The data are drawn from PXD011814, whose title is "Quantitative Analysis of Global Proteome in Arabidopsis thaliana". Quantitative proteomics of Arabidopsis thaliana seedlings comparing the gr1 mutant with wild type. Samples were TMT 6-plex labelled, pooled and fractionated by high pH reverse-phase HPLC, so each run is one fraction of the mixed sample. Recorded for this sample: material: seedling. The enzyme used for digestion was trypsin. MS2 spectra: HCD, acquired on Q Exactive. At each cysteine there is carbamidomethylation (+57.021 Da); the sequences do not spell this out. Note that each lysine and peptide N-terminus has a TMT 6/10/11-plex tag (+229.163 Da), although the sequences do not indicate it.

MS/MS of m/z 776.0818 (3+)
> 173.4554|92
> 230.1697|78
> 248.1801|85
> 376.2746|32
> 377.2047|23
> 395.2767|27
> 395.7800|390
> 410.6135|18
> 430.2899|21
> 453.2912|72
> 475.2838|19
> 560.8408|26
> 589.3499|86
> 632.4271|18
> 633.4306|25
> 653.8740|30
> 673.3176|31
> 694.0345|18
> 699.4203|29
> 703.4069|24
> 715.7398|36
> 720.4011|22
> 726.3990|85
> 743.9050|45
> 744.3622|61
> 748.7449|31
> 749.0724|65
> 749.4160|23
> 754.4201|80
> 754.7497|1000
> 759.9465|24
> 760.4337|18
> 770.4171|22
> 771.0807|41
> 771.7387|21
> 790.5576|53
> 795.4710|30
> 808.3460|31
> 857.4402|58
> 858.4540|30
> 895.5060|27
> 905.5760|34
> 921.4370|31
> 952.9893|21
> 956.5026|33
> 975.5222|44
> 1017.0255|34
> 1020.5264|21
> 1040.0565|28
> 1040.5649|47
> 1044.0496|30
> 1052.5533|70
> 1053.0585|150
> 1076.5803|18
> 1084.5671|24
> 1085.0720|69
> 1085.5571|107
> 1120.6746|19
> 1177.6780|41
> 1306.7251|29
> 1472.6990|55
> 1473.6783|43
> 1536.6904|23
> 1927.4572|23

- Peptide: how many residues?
  It contains 15 residues.

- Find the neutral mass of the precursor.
  From (m/z − 1.00728) × 3 we get 2325.224 Da.

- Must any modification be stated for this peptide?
  Yes. To be listed: oxidation on M1 and deamidation on N12.

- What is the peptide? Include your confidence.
  M(+15.99)CAEAIVEGSQN(+0.98)GKK, high

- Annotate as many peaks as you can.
  y1 376.2746, y3 790.5576, y3++ 395.7800, y4 905.5760, y4++ 453.2912, y6 1120.6746, y6++ 560.8408, y7 1177.6780, y7++ 589.3499, y8 1306.7251, y8++ 653.8740, y9++ 703.4069, y10++ 759.9465, y11++ 795.4710, y13++ 895.5060, y14++ 975.5222, b1 377.2047, b5 808.3460, b6 921.4370, b12 1536.6904, b4-CH4SO 673.3176, b6-CH4SO 857.4402, b7-CH4SO 956.5026, p-CH4SO+++ 754.7497, p-NH3+++ 770.4171, tag ion 230.1697

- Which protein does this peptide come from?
  Geranylgeranyl diphosphate reductase, chloroplastic (CHLP, Q9CA67), residues 355 to 369.

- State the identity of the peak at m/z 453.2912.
  Assignment for m/z 453.2912: y4++, i.e. the last 4 residues (NGKK), charge 2+.

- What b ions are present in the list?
  b1, b5, b6 and b12.